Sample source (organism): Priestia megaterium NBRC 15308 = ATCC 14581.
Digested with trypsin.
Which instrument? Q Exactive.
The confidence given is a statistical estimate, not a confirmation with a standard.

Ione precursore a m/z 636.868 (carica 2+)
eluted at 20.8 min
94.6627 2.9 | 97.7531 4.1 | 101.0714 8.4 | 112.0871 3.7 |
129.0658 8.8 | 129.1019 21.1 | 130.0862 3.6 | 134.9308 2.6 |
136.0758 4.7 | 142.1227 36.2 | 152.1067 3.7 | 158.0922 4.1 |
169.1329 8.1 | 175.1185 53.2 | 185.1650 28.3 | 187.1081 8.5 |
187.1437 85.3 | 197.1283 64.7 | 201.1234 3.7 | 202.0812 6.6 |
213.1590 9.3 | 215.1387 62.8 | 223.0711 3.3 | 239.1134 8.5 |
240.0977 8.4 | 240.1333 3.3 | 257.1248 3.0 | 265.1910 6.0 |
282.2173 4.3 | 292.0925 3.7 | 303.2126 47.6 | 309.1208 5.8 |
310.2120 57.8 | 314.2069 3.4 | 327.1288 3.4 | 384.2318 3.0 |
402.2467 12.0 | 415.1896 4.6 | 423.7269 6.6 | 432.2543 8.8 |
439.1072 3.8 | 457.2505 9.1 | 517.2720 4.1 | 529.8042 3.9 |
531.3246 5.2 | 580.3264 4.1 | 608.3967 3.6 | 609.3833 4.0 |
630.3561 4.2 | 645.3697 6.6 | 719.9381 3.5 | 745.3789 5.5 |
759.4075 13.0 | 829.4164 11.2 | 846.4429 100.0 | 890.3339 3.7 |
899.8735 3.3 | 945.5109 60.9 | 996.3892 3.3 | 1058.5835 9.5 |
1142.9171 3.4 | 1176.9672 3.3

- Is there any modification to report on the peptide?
  No, none to report.

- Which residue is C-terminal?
  Arginine, written R.

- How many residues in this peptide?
  Residue count: 11.

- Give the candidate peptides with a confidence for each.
  ITIVSNNVEKR (confidence 99%)

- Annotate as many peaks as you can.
  112.0871 -> imm(R-17) | 158.0922 -> y1-17 | 175.1185 -> y1 | 185.1650 -> IV-28 internal | 187.1081 -> VS internal | 187.1437 -> a2 | 197.1283 -> b2-18 | 202.0812 -> SN internal | 213.1590 -> IV internal | 215.1387 -> b2 | 303.2126 -> y2 | 310.2120 -> b3-18 | 314.2069 -> TIV internal | 423.7269 -> y7^2+ | 432.2543 -> y3 | 529.8042 -> y9^2+ | 531.3246 -> y4 | 580.3264 -> y10^2+ | 645.3697 -> y5 | 759.4075 -> y6 | 829.4164 -> y7-17 | 846.4429 -> y7 | 945.5109 -> y8 | 1058.5835 -> y9
Another precursor seems to contribute: QQSANDIDQVR/2 at m/z 637.31, with 257.1248 -> b2 | 402.2467 -> y3 | 517.2720 -> y4 | 630.3561 -> y5 | 745.3789 -> y6